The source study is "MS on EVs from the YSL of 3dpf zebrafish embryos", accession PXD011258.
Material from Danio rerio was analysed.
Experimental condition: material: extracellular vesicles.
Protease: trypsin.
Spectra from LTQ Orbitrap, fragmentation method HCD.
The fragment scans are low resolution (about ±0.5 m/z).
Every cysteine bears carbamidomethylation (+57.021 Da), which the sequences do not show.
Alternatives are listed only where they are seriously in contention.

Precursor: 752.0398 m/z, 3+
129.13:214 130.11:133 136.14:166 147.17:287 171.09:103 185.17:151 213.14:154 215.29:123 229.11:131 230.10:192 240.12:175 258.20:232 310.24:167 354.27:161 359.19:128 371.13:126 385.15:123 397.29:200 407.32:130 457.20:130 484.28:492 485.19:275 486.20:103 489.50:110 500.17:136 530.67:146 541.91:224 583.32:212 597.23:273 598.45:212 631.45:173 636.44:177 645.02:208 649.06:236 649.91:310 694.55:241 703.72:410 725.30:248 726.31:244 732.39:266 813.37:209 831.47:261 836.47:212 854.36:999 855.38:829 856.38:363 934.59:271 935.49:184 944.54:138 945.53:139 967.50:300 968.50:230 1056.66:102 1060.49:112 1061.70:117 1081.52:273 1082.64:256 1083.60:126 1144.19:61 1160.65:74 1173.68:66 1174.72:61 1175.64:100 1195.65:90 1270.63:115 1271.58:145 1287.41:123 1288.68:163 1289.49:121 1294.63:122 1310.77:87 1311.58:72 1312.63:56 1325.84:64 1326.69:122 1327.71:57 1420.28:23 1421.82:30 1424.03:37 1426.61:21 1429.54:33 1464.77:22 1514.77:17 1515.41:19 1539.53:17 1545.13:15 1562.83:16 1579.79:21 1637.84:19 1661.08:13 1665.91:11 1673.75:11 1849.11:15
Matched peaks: 147.17 (y1 +K), 310.24 (y2 +Y), 397.29 (y3 +S), 484.28 (y4 +S), 597.23 (y5 +I), 725.30 (y6 +Q), 854.36 (y7 +E), 967.50 (y8 +I), 1081.52 (y9 +N), 1195.65 (y10 +N), 1310.77 (y11 +D), 934.59 (y16²⁺), 258.20 (b2 +[Acetyl]-SK), 500.17 (b4 +EL), 831.47 (b7 +TTE), 944.54 (b8 +I), 530.67 (b9²⁺ +D), 1173.68 (b10 +N), 1287.41 (b11 +N), 129.13 (y1-H2O), 836.47 (y7-H2O), 240.12 (b2-H2O), 583.32 (b5-H2O), 813.37 (b7-H2O), 230.10 (a2), 359.19 (a3), 136.14 (immonium Y), 968.50 (y8 iso1), 1174.72 (b10 iso1), 1311.58 (y11 iso1)
Suggested sequence: [Acetyl]-SKELTTEIDNNIEQISSYK
Assignment confidence: strong, 85%
Other possibilities: SK[Acetyl]ELTTEIDNNIEQISSYK, very weak, 5%
The doubt is over which residue is modified.
Modifications: acetylation on the N-terminus
Share of listed intensity explained: 44%
Bond coverage: 15 of 18
From protein: Keratin, type I cytoskeletal 10 (KRT10, P13645)
Position in protein: 344-362
Neutral mass: 2253.098 Da